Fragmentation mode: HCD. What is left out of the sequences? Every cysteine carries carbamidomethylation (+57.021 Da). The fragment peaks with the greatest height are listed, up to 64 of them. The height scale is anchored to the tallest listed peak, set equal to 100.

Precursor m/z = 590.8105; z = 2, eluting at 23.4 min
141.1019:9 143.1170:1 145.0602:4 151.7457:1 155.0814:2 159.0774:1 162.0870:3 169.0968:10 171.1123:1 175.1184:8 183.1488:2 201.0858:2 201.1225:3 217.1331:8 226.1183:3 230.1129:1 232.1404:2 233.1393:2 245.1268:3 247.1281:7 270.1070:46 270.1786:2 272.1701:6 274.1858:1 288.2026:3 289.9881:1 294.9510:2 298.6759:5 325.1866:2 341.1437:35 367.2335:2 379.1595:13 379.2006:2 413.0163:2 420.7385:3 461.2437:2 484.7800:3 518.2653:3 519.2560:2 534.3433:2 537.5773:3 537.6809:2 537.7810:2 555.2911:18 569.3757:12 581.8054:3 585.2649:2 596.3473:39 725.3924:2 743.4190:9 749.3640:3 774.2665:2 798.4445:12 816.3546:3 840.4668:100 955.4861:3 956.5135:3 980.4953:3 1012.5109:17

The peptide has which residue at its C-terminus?
Arginine (R)

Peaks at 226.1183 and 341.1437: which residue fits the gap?
Here the gap is 115.0254, a match for aspartate (D) with its residue mass of 115.0269.

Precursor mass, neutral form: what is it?
Take the m/z, subtract 1.00728, multiply what remains by 2, and you get 1179.606 Da.

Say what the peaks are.
y1	175.1184
y2	272.1701
y5	596.3473
y5^2	298.6759
y6	743.4190
y7	840.4668
y7^2	420.7385
y8	955.4861
y9	1012.5109
y10^2	555.2911
b2	169.0968
b3	226.1183
b4	341.1437
b6	585.2649
a2	141.1019
precursor-H2O^2	581.8054
int(PG)	155.0814
int(PF-CO)	217.1331
int(PF)	245.1268
int(PGD)	270.1070
int(PLN)	325.1866

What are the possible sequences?
  APGDPFPLNPR | 99%

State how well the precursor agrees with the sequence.
From the calculated m/z, 590.8091, an error of +2.4 ppm follows.

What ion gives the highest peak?
Peak m/z 840.4668 -> y7: the last 7 residues (PFPLNPR), charge 1+.

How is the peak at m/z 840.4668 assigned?
The signal at m/z 840.4668 is annotated y7: the last 7 residues (PFPLNPR), charge 1+.

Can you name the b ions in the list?
b2, b3, b4 and b6.